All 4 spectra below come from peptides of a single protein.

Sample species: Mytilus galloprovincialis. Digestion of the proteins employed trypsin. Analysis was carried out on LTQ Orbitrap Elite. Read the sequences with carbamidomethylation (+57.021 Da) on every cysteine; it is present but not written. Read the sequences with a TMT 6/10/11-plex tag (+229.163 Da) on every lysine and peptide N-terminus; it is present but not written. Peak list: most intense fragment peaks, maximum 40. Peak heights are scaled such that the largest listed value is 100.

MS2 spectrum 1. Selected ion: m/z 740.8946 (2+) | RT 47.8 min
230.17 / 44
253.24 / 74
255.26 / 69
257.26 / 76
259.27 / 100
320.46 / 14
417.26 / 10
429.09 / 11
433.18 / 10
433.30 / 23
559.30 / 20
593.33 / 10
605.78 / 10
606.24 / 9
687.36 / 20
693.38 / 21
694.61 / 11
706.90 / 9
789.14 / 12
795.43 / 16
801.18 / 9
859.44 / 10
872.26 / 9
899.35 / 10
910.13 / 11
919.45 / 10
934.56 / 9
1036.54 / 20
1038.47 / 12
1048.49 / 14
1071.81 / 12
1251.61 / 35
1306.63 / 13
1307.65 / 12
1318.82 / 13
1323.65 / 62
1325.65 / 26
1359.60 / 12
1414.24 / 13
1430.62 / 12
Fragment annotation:
433.30  y2 +GK
693.38  y4 +ME
559.30  b3 +SQN
687.36  b4 +Q
919.45  b6 +TM
1048.49  b7 +E
417.26  a2
230.17  cleaved tag
Shortlist:
1. SQNQTMEGK - 99%

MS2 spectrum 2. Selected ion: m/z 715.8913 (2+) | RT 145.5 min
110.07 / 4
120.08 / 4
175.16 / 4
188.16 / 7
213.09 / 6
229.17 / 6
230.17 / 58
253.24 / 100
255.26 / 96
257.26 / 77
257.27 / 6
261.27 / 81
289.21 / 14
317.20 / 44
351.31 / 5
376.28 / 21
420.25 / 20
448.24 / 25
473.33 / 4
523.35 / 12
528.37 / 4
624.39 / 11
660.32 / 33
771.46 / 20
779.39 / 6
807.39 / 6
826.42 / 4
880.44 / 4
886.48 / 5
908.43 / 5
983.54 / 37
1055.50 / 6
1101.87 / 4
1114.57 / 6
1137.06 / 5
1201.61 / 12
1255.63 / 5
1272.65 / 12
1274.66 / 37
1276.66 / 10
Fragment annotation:
376.28  y1 +K
523.35  y2 +F
624.39  y3 +T
771.46  y4 +F
886.48  y5 +D
983.54  y6 +P
1114.57  y7 +M
317.20  b1 +S
448.24  b2 +M
660.32  b4 +PD
807.39  b5 +F
908.43  b6 +T
1055.50  b7 +F
289.21  a1
420.25  a2
779.39  a5
880.44  a6
120.08  Imm-F
230.17  cleaved tag
Shortlist:
1. SMPDFTFK - 99%

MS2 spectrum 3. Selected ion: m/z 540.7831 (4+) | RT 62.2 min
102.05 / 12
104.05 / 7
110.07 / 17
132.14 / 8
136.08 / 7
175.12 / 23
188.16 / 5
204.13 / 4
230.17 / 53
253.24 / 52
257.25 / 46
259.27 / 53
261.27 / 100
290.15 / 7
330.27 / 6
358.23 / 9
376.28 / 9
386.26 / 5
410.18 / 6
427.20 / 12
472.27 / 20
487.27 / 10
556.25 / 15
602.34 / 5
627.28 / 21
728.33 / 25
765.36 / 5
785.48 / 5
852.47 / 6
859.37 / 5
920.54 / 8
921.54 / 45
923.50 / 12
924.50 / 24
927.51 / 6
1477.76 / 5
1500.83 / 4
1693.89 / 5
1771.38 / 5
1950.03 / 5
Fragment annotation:
175.12  y1 +R
290.15  y2 +D
427.20  y3 +H
556.25  y4 +E
627.28  y5 +A
728.33  y6 +T
859.37  y7 +M
358.23  b1 +Q
472.27  b2 +N
410.18  y3-17
102.05  Imm-E
104.05  Imm-M
110.07  Imm-H
230.17  cleaved tag
Shortlist:
1. QNLKETEMTAEHDR - 99%

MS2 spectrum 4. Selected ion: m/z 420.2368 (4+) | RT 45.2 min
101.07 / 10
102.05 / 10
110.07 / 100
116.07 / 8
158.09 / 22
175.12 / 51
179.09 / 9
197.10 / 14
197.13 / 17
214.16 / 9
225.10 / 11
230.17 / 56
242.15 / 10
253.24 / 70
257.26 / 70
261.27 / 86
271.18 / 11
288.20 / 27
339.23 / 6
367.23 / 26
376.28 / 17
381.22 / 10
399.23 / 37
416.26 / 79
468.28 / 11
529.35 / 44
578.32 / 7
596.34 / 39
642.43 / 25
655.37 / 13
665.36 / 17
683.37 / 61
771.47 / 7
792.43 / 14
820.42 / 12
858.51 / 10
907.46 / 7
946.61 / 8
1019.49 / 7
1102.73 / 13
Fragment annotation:
175.12  y1 +R
288.20  y2 +L
416.26  y3 +Q
529.35  y4 +I
642.43  y5 +L
771.47  y6 +E
858.51  y7 +S
367.23  b1 +H
468.28  b2 +T
596.34  b3 +Q
683.37  b4 +S
820.42  b5 +H
907.46  b6 +S
158.09  y1-17
271.18  y2-17
399.23  y3-17
578.32  b3-18
665.36  b4-18
339.23  a1
655.37  a4
792.43  a5
197.10  int(SH-28)
214.16  int(IQ-28)
225.10  int(SH)
242.15  int(IQ)
101.07  Imm-Q
102.05  Imm-E
110.07  Imm-H
230.17  cleaved tag
Shortlist:
1. HTQSHSELIQLR - 99%

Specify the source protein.
Uncharacterized protein (MGAL_10B076897, A0A8B6DI09).

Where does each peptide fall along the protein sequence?
SMPDFTFK (71-78), QNLKETEMTAEHDR (331-344), HTQSHSELIQLR (389-400), SQNQTMEGK (499-507).

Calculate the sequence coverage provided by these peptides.
They cover 8% of the protein, 43 of its 556 residues.